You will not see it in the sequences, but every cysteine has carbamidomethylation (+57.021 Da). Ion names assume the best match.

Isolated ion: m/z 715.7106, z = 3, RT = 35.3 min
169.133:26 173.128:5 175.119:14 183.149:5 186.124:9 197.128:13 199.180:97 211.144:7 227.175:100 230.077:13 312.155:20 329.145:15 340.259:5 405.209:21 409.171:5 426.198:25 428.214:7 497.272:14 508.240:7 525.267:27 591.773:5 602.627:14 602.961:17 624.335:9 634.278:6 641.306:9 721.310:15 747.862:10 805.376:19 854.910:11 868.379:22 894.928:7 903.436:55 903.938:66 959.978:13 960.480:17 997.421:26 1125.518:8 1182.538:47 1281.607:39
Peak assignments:
* 175.119 = y1 +R
* 405.209 = y3 +TE
* 634.278 = y5 +ND
* 721.310 = y6 +S
* 868.379 = y7 +F
* 997.421 = y8 +E
* 1125.518 = y9 +K
* 1182.538 = y10 +G
* 591.773 = y10 2+
* 1281.607 = y11 +V
* 641.306 = y11 2+
* 747.862 = y13 2+ +NV
* 805.376 = y14 2+ +D
* 854.910 = y15 2+ +V
* 903.436 = y16 2+ +P
* 602.627 = y16 3+
* 959.978 = y17 2+ +L
* 227.175 = b2 +LL
* 340.259 = b3 +L
* 894.928 = y16-NH3 2+
* 199.180 = a2
* 169.133 = internal PV-CO
* 183.149 = internal LP-CO
* 186.124 = internal GK
* 197.128 = internal PV
* 211.144 = internal LP
* 230.077 = internal DN
* 312.155 = internal PVD
* 329.145 = internal VDN
* 426.198 = internal PVDN
* 428.214 = internal VDNV
* 525.267 = internal PVDNV
* 624.335 = internal PVDNVV
* 602.961 = y16 3+ 13C
* 903.938 = y16 2+ 13C
* 960.480 = y17 2+ 13C
Proposed peptide: LLLPVDNVVGKEFSNDTER
Match probability: 99%
Other contenders: none close
Calculated monoisotopic mass: 2144.1113 Da
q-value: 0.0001
From protein: Phosphoglycerate kinase (pgk, A3DBQ0)
Residues: 264-282
Protein's organism: Acetivibrio thermocellus
Order not fixed by the main ion series: N7-V8, N15-D16, T17-E18

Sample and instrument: Sample conditions: organism: SEM1b microbial consortium (Ruminiclostridium thermocellum, Coprothermobacter proteolyticus, Methanothermobacter thermautotrophicus and others); material: cells from culture; medium: spruce cellulose medium; time: 13 h. Proteins were digested with trypsin. Which instrument and fragmentation? Q Exactive and HCD.